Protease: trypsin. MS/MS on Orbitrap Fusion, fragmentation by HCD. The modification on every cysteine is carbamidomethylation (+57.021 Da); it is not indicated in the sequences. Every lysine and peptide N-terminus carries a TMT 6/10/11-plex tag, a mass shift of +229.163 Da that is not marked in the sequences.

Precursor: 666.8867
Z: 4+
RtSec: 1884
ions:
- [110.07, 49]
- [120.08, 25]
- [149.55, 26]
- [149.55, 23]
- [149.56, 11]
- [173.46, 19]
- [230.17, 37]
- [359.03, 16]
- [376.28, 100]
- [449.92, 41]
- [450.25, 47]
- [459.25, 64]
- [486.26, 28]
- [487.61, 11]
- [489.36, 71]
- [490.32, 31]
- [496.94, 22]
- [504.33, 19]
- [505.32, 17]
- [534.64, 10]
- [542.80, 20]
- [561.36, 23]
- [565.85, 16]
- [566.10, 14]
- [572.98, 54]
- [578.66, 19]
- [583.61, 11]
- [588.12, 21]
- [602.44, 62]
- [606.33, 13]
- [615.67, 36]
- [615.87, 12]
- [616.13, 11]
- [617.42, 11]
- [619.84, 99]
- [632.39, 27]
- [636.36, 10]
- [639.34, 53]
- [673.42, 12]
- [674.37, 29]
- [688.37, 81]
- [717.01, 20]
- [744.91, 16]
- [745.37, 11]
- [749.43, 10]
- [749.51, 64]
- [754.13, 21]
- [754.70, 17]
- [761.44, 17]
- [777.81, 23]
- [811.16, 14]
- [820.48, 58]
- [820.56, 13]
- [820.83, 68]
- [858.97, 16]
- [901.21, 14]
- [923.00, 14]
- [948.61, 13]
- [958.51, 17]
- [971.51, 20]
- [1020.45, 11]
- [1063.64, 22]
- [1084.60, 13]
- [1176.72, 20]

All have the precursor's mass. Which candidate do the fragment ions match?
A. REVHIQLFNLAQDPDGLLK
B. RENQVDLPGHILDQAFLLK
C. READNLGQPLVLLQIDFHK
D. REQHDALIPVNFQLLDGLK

Answer B: RENQVDLPGHILDQAFLLK.

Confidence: 99%
Labelled peaks: 376.28 (y1); 619.84 (b9++); 688.37 (b10++); 489.36 (y2); 749.51 (y4); 459.25 (b10+++); 602.44 (y3); 572.98 (b13+++); 639.34 (b15+++); 110.07 (immonium H); 230.17 (intact tag); 615.67 (b14+++); 486.26 (b6++); 120.08 (immonium F); 1063.64 (y7); 496.94 (b11+++); 542.80 (b7++); 1176.72 (y8); 971.51 (b6); 958.51 (b15++); 858.97 (b13++); 744.91 (b11++); 923.00 (b14++); 1084.60 (b7); 948.61 (y6); 534.64 (b12+++)